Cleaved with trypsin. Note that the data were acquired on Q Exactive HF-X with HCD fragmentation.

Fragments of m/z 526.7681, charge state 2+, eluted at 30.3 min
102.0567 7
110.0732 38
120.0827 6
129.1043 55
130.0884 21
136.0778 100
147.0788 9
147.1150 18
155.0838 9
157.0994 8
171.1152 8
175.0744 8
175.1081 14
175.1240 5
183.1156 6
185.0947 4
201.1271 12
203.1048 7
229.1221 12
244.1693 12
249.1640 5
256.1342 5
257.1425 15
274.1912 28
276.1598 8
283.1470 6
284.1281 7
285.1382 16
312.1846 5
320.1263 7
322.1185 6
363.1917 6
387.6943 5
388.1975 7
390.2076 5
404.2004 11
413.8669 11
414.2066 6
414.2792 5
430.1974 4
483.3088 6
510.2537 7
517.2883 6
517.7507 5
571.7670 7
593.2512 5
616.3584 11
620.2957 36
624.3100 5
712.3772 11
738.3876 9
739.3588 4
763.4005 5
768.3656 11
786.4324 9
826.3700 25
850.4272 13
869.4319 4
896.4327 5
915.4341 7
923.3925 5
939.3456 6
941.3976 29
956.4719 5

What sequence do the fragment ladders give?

With m/z 526.7681 and charge 2+, the precursor has a neutral mass of 1051.522 Da.

y fragments, read from the C-terminus, starting with one water and one proton (19.018):
y1 147.1150: +128.0972 = K
y2 244.1693: +97.0543 = P
y3 404.2004: +160.0311 = C(+57.02)
y4 517.2883: +113.0879 = L/I
y5 616.3584: +99.0701 = V
y6 763.4005: +147.0421 = M(+15.99)
y7 850.4272: +87.0267 = S
Last y ion to MH+: 202.10 = possibly T + T

Sequence with mass gaps: [202.10 Da]SM[+15.9949]VLC[+57.0215]PK. I and L are not distinguished.

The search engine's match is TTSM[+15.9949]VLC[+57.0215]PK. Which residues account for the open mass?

202.10: TT, 202.095 by calculation
The peptide's calculated mass is 1051.504 Da.

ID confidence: confident, 99%
Peaks accounted for: 129.1043 [y_1-18] | 130.0884 [y_1-17] | 147.1150 [y_1] | 175.1081 [a_2] | 850.4272 [y_7] | 244.1693 [y_2] | 404.2004 [y_3] | 616.3584 [y_5] | 786.4324 [y_7-64] | 203.1048 [b_2] | 517.2883 [y_4] | 763.4005 [y_6] | 185.0947 [b_2-18]
Another precursor seems to contribute: IDSDNFSEK [z=2] - 229.1221 [b_2] | 276.1598 [y_2] | 363.1917 [y_3] | 624.3100 [y_5] | 826.3700 [y_7] | 941.3976 [y_8]